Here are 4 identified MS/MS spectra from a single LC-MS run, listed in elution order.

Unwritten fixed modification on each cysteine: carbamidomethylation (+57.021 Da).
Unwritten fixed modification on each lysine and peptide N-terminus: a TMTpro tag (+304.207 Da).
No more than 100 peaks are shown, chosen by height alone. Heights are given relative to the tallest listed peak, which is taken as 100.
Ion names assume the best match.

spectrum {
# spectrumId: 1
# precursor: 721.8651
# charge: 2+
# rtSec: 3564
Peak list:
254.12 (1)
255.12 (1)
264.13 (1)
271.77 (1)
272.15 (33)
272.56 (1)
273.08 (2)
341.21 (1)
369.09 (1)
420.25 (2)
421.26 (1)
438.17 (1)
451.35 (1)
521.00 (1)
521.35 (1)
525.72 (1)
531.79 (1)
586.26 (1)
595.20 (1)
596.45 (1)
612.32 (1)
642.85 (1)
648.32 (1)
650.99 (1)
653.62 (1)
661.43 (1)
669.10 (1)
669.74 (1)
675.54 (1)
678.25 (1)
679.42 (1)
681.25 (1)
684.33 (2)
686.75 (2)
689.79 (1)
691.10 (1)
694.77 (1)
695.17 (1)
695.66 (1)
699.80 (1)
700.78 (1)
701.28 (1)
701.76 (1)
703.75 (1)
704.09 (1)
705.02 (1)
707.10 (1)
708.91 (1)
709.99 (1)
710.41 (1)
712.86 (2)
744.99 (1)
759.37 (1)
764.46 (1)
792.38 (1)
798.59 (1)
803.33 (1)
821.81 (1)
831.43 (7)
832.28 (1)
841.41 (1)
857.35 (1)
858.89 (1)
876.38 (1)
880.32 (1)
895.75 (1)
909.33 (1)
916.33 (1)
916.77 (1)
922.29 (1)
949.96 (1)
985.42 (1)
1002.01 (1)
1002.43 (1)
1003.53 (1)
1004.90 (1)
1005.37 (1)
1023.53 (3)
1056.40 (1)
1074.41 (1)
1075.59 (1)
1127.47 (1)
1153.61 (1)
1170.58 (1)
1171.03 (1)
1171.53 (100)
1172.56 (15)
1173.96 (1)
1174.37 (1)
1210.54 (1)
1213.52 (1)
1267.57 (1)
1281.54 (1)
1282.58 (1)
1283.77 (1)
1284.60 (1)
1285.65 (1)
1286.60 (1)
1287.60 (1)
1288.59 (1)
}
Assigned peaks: 1171.53 -> b8 | 272.15 -> y2 | 1172.56 -> b8 iso1 | 831.43 -> b4 | 1023.53 -> y9 | 420.25 -> b1 | 832.28 -> b4 iso1 | 421.26 -> b1 iso1
Peptide call: DTYFPGADPR [probable, 90%]
Mass error: -0.4 ppm
Bond coverage: 3 of 9
Source protein: Beta-lactamase-related domain-containing protein (KY5_5819, A0A291QH41)
Protein positions: 234-243
Observed mass: 1441.716 Da

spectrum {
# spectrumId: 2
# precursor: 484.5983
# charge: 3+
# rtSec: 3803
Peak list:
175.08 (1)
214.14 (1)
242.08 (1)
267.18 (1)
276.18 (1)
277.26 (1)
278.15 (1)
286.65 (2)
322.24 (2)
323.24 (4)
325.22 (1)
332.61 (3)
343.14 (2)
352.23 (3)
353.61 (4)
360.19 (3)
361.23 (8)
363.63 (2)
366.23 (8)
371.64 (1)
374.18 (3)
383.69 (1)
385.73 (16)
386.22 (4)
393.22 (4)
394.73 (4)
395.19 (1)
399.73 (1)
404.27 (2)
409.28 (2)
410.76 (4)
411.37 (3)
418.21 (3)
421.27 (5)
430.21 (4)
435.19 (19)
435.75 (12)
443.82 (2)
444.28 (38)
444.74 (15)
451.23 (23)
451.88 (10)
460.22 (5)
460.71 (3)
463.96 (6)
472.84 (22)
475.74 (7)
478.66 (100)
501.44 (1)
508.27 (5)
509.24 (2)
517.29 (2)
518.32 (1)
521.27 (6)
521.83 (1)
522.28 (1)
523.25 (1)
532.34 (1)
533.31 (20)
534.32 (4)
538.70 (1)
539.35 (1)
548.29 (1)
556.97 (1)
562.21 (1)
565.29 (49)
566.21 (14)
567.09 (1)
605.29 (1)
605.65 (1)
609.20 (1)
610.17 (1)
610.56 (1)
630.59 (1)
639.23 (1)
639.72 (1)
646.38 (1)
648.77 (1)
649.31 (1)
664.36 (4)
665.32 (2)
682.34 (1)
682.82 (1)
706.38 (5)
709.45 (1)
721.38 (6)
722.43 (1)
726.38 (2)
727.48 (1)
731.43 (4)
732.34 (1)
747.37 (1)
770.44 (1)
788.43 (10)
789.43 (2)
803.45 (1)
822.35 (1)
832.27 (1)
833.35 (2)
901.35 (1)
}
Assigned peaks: 478.66 -> parent-H2O^3+ | 565.29 -> y5 | 444.28 -> b6^2+ | 451.23 -> y9-H2O^2+ | 472.84 -> b7^2+ | 533.31 -> b2 | 435.19 -> b6-H2O^2+ | 385.73 -> b5-H2O^2+ | 566.21 -> y5 iso1 | 788.43 -> b5 | 361.23 -> y7^2+ | 721.38 -> y7 | 521.27 -> b8-H2O^2+ | 460.22 -> y9^2+ | 508.27 -> y4 | 393.22 -> y3 | 664.36 -> y6 | 394.73 -> b5^2+ | 731.43 -> b4 | 534.32 -> b2 iso1 | 332.61 -> y6^2+ | 404.27 -> b1 | 789.43 -> b5 iso1 | 322.24 -> y2 | 665.32 -> y6 iso1 | 509.24 -> y4 iso1 | 722.43 -> y7 iso1 | 732.34 -> b4 iso1
Peptide call: VEPTGVGDAFR [confident, 99%]
Mass error: -0.7 ppm
Bond coverage: 8 of 10
Source protein: Putative Adenosine kinase (KY5_2143c, A0A291Q602)
Protein positions: 250-260
Observed mass: 1450.773 Da

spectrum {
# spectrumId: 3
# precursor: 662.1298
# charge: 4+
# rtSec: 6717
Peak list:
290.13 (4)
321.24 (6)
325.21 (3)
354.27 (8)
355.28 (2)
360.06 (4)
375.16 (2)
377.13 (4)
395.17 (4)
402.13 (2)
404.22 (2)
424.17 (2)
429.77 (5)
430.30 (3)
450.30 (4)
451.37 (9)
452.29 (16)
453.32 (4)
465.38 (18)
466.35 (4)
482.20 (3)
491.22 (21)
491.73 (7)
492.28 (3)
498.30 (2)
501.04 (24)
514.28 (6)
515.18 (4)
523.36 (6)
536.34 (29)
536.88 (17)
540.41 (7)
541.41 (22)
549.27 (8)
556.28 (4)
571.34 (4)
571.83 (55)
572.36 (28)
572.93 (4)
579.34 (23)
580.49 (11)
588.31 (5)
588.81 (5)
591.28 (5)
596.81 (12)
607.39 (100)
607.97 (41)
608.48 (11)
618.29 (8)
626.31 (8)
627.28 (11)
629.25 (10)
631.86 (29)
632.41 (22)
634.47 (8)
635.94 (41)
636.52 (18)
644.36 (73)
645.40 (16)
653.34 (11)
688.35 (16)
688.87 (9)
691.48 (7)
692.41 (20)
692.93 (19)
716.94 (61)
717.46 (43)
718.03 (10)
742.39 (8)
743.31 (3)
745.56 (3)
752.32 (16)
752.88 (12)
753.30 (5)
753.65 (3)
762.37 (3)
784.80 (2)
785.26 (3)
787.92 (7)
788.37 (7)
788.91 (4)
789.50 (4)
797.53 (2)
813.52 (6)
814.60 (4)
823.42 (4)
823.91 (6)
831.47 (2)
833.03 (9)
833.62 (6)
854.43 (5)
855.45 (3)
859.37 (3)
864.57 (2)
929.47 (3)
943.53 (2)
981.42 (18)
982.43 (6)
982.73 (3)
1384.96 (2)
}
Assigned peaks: 607.39 -> b10^2+ | 716.94 -> y14^2+ | 571.83 -> b9^2+ | 635.94 -> b11^2+ | 631.86 -> y12^2+ | 579.34 -> y5 | 632.41 -> b3 | 491.22 -> y9^2+ or a2 | 692.41 -> b12^2+ | 981.42 -> y9 | 465.38 -> b6^2+ or y4-NH3 | 752.32 -> y15^2+ | 688.35 -> y13^2+ | 580.49 -> y5 iso1 | 833.03 -> b15^2+ | 742.39 -> y6 | 787.92 -> y16^2+ | 813.52 -> y7 | 982.43 -> y9 iso1 | 814.60 -> y7 iso1 | 823.42 -> y17^2+ | 395.17 -> y3 | 743.31 -> y6 iso1 | 929.47 -> b6 | 745.56 -> b4 | 982.73 -> b7-H2O | 482.20 -> y4 | 404.22 -> b1
Peptide call: VDLLLAAAAAGLPLAPAAYPSGYR [confident, 99%]
Mass error: -0.5 ppm
Bond coverage: 16 of 23
Source protein: DNA primase/polymerase bifunctional N-terminal domain-containing protein (KY5_2278c, A0A291Q703)
Protein positions: 34-57
Observed mass: 2644.490 Da

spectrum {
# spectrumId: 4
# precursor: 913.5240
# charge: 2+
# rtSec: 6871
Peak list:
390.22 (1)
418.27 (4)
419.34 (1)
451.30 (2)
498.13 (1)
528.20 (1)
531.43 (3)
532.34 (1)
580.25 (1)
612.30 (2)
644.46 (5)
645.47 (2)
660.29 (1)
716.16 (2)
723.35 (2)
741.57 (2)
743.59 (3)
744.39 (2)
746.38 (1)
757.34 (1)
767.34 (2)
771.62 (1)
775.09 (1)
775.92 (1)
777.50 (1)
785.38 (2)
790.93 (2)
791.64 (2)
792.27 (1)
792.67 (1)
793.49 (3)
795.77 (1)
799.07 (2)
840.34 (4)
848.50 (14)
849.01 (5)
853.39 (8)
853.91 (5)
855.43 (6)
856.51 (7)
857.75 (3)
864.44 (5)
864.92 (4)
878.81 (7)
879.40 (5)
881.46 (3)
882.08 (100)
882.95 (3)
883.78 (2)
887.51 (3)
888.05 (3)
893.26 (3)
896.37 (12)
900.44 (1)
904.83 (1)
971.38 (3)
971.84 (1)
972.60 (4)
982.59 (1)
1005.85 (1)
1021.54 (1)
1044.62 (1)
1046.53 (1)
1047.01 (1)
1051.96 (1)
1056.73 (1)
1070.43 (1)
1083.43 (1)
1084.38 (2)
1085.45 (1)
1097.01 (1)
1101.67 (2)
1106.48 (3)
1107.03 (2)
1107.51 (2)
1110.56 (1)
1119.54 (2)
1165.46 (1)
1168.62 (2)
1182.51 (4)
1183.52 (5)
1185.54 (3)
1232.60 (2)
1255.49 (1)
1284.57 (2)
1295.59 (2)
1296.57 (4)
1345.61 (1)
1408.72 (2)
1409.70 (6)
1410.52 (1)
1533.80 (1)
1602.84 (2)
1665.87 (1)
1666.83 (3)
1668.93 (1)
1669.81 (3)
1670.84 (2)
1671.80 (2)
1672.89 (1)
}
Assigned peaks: 856.51 -> b5 | 855.43 -> y7 | 644.46 -> b3 | 418.27 -> b1 | 1182.51 -> y10 | 531.43 -> b2 | 743.59 -> b4 | 645.47 -> b3 iso1 | 532.34 -> b2 iso1 | 419.34 -> b1 iso1
Peptide call: LLIVIDEFASM[Oxidation]VR [probable, 90%]
Mass error: -0.5 ppm
Bond coverage: 6 of 12
Source protein: FtsK/SpoIIIE family protein, putative EssC component of Type VII secretion system (KY5_4642c, A0A291QD03)
Protein positions: 872-884
Observed mass: 1825.033 Da

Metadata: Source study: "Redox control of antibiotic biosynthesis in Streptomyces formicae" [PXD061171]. Source species: Streptomyces formicae. The protease used was trypsin. For these measurements the instrument was Orbitrap Eclipse and fragmentation was done by CID. Low-resolution MS/MS; allow 0.5 m/z on fragment masses.